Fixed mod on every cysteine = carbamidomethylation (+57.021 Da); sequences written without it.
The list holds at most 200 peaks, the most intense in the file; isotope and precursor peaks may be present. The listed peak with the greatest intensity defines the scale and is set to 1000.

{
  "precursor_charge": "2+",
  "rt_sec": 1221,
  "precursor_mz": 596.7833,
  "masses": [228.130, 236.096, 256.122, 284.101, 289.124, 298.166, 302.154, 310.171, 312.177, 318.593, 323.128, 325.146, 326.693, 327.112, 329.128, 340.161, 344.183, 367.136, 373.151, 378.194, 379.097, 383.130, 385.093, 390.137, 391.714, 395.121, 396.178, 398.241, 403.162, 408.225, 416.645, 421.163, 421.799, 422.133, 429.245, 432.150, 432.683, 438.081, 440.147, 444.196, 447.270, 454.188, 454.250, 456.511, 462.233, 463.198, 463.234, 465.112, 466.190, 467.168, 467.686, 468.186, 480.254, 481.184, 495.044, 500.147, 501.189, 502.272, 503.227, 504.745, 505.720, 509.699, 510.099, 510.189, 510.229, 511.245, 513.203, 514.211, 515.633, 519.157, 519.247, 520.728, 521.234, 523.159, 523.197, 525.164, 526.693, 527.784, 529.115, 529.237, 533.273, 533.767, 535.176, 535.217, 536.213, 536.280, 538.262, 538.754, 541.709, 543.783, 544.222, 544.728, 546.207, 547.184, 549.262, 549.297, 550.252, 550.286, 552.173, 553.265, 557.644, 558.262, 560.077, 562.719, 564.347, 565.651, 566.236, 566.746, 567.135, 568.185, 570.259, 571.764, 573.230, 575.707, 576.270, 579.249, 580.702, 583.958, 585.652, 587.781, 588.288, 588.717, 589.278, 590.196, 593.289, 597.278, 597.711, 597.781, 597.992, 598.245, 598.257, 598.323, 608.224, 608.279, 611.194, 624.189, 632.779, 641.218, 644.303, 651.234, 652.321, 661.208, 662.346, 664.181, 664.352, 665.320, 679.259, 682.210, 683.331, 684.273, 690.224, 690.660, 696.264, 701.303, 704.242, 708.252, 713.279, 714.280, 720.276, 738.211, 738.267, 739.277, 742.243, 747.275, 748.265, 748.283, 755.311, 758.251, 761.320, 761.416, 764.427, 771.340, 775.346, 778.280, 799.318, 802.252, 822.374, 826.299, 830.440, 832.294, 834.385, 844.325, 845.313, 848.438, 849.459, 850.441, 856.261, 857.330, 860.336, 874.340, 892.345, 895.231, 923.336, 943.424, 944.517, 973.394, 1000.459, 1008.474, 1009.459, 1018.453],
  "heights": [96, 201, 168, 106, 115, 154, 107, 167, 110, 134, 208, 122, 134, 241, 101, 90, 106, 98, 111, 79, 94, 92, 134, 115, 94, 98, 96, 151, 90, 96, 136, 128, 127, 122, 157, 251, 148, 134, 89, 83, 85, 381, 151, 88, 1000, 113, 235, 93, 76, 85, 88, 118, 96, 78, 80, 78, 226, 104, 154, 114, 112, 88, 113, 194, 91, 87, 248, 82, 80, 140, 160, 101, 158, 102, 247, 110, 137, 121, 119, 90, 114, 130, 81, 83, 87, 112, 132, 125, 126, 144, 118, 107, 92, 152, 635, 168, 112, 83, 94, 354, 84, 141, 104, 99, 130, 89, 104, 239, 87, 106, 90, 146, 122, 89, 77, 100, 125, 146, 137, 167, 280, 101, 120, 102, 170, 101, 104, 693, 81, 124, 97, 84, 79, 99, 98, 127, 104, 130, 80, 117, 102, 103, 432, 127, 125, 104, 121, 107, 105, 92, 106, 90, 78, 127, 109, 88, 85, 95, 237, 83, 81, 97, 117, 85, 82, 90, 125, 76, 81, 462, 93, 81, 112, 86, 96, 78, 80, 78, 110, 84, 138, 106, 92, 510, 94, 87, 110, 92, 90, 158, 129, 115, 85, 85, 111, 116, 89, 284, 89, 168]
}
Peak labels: y4 (462.233) | y5 +S (549.262) | y6 +L (662.346) | y7 +V (761.416) | y8 +S (848.438) | y9 +C (1008.474) | y9 2+ (504.745) | y10 2+ +P (553.265) | b4 (432.150) | b6 +VL (644.303) | y8-H2O (830.440) | b3-H2O (327.112) | b5-H2O (513.203) | p-H2O 2+ (587.781) | internal-SPMS (403.162) | y4 isotope (463.234) | b5-H2O isotope (514.211)
Top hit: SPCSVLSPMSK
Probability correct: 99%
Also possible: nothing close
Formula: C49H85N13O17S2
Monoisotopic mass: 1191.5628 Da
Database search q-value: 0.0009
Neutral mass: 1191.552 Da
Order not fixed by the main ion series: P8-K11

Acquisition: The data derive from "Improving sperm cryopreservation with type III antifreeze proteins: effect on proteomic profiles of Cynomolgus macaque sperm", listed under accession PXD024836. The protease used was trypsin. Spectrometer: timsTOF Pro.